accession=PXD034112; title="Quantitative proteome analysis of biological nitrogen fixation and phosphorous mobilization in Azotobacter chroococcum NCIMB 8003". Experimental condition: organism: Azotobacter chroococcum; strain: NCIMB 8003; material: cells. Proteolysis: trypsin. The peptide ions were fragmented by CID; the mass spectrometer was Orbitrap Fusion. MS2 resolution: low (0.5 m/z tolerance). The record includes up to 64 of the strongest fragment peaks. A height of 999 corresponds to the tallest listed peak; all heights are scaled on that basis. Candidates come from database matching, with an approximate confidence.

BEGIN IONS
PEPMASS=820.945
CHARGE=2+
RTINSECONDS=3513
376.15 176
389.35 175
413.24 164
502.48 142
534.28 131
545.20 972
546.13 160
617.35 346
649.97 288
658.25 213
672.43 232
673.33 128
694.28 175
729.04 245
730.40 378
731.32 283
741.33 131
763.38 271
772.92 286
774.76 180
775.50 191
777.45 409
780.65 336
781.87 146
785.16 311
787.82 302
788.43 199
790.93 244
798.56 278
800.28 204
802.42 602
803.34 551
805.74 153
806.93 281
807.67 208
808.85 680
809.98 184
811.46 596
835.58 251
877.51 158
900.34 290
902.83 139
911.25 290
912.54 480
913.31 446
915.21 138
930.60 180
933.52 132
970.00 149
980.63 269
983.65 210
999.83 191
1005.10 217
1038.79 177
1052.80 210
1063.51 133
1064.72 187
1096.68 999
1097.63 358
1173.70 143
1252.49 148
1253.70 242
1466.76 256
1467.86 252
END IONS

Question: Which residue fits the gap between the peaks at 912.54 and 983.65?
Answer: The two peaks differ by 71.11; this matches alanine (A), residue mass 71.04.

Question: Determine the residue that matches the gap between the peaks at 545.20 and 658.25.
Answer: gap=113.05; residue=leucine or isoleucine (L/I); residue mass=113.08

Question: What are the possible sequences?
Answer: SRGEDIAPLLAEVDR (0.99)

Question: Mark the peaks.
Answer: {"y3": 389.35, "b4-NH3": 413.24, "b5": 545.20, "b5+i": 546.13, "b6": 658.25, "y14^2": 777.45, "parent-H2O^2": 811.46, "y8": 912.54, "y9": 983.65, "y10": 1096.68, "y10+i": 1097.63, "b12": 1252.49, "b14": 1466.76, "b14+i": 1467.86}

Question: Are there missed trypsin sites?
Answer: Total missed: 1 (after R2).